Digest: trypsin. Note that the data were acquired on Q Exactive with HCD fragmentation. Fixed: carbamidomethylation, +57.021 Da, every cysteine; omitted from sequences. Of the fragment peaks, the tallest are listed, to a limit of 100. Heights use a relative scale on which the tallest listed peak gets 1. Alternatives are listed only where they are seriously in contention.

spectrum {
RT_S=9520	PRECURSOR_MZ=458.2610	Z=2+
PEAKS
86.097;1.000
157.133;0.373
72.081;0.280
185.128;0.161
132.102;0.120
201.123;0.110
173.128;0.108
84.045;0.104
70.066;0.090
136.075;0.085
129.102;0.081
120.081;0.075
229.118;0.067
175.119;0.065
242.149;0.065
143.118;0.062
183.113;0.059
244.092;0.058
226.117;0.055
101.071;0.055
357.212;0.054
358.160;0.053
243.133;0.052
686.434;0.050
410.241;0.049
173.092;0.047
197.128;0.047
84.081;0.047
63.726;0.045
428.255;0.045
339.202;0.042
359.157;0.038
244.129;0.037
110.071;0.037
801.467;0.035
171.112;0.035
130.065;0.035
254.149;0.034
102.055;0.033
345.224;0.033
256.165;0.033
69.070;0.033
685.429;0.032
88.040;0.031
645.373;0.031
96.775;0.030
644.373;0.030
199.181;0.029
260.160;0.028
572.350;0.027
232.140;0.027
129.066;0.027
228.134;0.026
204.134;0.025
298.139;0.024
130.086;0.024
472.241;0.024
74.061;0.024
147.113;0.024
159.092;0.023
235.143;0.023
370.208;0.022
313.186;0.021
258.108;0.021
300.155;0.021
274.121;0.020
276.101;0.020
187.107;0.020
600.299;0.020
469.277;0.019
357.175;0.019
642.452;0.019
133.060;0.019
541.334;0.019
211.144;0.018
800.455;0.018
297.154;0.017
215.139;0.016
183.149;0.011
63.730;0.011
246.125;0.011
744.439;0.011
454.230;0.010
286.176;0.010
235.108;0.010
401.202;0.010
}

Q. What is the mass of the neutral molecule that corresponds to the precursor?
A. Using (m/z − 1.00728) × 2, the mass is 914.507 Da.

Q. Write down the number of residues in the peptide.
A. Number of residues: 9.

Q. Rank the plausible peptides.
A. AIATALDQI
Match probability: 99%

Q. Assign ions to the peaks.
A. 74.061 [T immonium] | 84.045 [Q-NH3 immonium] | 86.097 [L/I immonium] | 88.040 [D immonium] | 101.071 [Q immonium] | 132.102 [y1] | 157.133 [a2] | 173.092 [AT internal] | 185.128 [b2] | 201.123 [LD-CO internal] | 226.117 [ATA-H2O internal] | 229.118 [LD internal] | 242.149 [y2-H2O] | 243.133 [y2-NH3] | 244.092 [DQ internal] | 244.129 [ATA internal] | 256.165 [b3] | 260.160 [y2] | 286.176 [IAT internal] | 300.155 [ALD internal] | 339.202 [b4-H2O] | 357.175 [y3-H2O] | 357.212 [b4] | 358.160 [y3-NH3] | 401.202 [TALD internal] | 410.241 [b5-H2O] | 541.334 [b6]